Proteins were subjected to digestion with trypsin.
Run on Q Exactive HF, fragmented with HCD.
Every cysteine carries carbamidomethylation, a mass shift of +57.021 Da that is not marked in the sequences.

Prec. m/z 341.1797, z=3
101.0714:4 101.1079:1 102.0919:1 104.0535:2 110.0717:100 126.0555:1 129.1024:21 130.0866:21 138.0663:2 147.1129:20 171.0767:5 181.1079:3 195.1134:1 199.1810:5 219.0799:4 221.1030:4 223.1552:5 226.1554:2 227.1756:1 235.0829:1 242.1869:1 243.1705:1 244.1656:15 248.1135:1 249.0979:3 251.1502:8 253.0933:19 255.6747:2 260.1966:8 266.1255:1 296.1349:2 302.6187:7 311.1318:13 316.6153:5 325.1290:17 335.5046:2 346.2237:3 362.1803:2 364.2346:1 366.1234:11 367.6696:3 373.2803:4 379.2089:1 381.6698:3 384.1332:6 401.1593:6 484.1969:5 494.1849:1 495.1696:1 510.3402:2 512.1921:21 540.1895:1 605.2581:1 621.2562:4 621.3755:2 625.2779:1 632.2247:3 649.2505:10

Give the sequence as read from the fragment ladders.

The precursor's neutral mass is 1020.517 Da, given m/z 341.1797 and charge 3+.

Start at 19.018 (water plus a proton) and follow the y series from the C-terminus:
y1 147.1129: +128.0951 = K
y2 260.1966: +113.0837 = L/I
y3 373.2803: +113.0837 = L/I
y4 510.3402: +137.0599 = H
Intact peptide (MH+) less the final y ion: 511.18 = a gap of unknown composition

b series, read from the N-terminus, starting from a proton (1.007):
b2 253.0933: +252.0860 = a gap that could be D + H
b3 384.1332: +131.0399 = M
b4 512.1921: +128.0589 = Q
b5 649.2505: +137.0584 = H
Going from the last b ion to the whole peptide (MH+ minus water): 354.26 = a gap of unknown composition

Sequence with mass gaps: [252.0860 Da]MQHLLK. L is written for L/I.

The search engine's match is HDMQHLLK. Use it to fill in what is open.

- HD: calculated 252.086, observed 252.0860
The peptide's calculated mass is 1020.517 Da.

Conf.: very strong, 99%
Marked peaks: Q immonium (101.0714); K immonium (101.1079); M immonium (104.0535); H immonium (110.0717); y1-H2O (129.1024); y1-NH3 (130.0866); y1 (147.1129); internal-LL-CO (199.1810); internal-HL-CO (223.1552); internal-LL (227.1756); b2-H2O (235.0829); y2-H2O (242.1869); y2-NH3 (243.1705); internal-HL (251.1502); b2 (253.0933); y4^2 (255.6747); y2 (260.1966); internal-QH (266.1255); b5-NH3^2 (316.6153); b5^2 (325.1290); precursor-NH3^3 (335.5046); internal-HLL (364.2346); b3-H2O (366.1234); y3 (373.2803); internal-QHL (379.2089); b6^2 (381.6698); b3 (384.1332); a4 (484.1969); b4-H2O (494.1849); b4-NH3 (495.1696); y4 (510.3402); b4 (512.1921); a5 (621.2562); y5-NH3 (621.3755); b5-NH3 (632.2247); b5 (649.2505)